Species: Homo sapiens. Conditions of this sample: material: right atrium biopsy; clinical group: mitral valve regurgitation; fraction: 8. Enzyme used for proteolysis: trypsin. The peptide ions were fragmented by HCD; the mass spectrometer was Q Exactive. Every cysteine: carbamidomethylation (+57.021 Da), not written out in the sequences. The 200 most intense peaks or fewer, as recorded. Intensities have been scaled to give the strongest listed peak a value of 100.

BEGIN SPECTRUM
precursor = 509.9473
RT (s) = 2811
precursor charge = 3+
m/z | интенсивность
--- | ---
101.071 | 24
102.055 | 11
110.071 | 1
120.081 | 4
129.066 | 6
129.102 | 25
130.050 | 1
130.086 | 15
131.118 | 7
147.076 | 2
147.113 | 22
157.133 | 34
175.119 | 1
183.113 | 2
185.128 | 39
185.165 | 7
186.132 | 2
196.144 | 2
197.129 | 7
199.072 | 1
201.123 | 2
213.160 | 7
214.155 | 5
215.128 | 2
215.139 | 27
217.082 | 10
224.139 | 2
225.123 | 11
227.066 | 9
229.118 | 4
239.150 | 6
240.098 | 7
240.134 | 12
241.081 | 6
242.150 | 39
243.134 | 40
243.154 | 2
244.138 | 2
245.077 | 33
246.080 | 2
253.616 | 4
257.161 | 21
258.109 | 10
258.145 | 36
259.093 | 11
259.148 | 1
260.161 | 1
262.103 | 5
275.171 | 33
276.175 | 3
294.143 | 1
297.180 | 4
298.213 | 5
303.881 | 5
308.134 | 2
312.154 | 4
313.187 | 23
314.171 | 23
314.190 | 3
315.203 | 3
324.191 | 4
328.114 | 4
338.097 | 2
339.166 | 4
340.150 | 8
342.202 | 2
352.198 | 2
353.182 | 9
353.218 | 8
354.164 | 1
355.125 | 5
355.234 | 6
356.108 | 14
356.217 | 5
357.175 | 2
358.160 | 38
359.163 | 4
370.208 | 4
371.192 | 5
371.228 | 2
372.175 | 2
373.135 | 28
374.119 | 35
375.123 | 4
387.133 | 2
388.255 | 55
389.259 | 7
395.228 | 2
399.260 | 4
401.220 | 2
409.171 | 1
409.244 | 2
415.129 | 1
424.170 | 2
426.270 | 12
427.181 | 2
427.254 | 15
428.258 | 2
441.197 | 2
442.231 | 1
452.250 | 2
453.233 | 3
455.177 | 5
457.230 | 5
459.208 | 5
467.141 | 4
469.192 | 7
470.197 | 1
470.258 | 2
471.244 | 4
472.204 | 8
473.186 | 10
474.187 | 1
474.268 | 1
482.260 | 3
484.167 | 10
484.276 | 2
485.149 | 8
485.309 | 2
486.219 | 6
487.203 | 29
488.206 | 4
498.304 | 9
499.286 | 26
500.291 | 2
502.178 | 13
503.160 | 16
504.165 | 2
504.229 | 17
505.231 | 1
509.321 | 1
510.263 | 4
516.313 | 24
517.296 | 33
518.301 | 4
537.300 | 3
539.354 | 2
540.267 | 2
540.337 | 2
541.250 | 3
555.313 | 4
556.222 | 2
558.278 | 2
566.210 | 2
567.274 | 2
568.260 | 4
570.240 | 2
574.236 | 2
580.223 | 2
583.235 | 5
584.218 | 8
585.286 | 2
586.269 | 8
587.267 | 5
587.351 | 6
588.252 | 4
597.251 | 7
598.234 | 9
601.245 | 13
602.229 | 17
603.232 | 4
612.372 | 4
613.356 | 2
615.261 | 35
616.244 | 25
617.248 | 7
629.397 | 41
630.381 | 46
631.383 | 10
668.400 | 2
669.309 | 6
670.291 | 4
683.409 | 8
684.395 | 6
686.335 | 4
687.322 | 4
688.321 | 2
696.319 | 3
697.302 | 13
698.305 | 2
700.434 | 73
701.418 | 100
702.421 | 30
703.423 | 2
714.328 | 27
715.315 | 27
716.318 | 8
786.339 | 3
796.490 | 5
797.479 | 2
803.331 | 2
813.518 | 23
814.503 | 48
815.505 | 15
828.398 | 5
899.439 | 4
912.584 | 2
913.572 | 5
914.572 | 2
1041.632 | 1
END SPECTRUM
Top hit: IEDEQVLALQ[+0.9840]LQK
P(correct): 40%
Alternatives: IEDEQ[+0.9840]VLALQLQK 10%
The doubt is over which residue is modified.
Measured neutral mass: 1526.820 Da
Matched peaks, assuming the first: y1 at 147.113; y2 at 275.171; y3 at 388.255; y4 at 517.296; y5 at 630.381; y6 at 701.418; y7 at 814.503; y8 at 913.572; y9 at 1041.632; b2 at 243.134; b3 at 358.160; b4 at 487.203; b5 at 615.261; b6 at 714.328; y1-H2O at 129.102; y1-NH3 at 130.086; y2-H2O at 257.161; y2-NH3 at 258.145; y3-NH3 at 371.228; y4-H2O at 499.286; y5-NH3 at 613.356; y6-NH3 at 684.395; y7-NH3 at 797.479; b2-H2O at 225.123; b3-H2O at 340.150; b4-H2O at 469.192; b5-H2O at 597.251; b5-NH3 at 598.234; b6-H2O at 696.319; b6-NH3 at 697.302; a2 at 215.139; a4 at 459.208; a5 at 587.267; a6 at 686.335; internal-LAL at 298.213; internal-ALQ[+0.9840] at 314.171; internal-EQV-H2O at 339.166; internal-DEQ-H2O at 355.125; internal-EDE-H2O at 356.108; internal-LQ[+0.9840]L at 356.217; internal-EQV at 357.175; internal-Q[+0.9840]LQ at 371.192; internal-DEQ at 373.135; internal-EDE at 374.119; internal-LALQ[+0.9840] at 427.254; internal-EQVL at 470.258; internal-DEQV at 472.204; internal-LQ[+0.9840]LQ at 484.276; internal-EDEQ at 502.178; imm. Q at 101.071; imm. E at 102.055; b2 isotope at 244.138; y2-NH3 isotope at 259.148; y2 isotope at 276.175; b3 isotope at 359.163; internal-EDE isotope at 375.123; y3 isotope at 389.259; internal-LALQ[+0.9840] isotope at 428.258; b4-H2O isotope at 470.197; b4 isotope at 488.206; y4-H2O isotope at 500.291; y4 isotope at 518.301; y5 isotope at 631.383; b6-NH3 isotope at 698.305; y6 isotope at 702.421; y6 2nd isotope at 703.423; y7 isotope at 815.505; y8 isotope at 914.572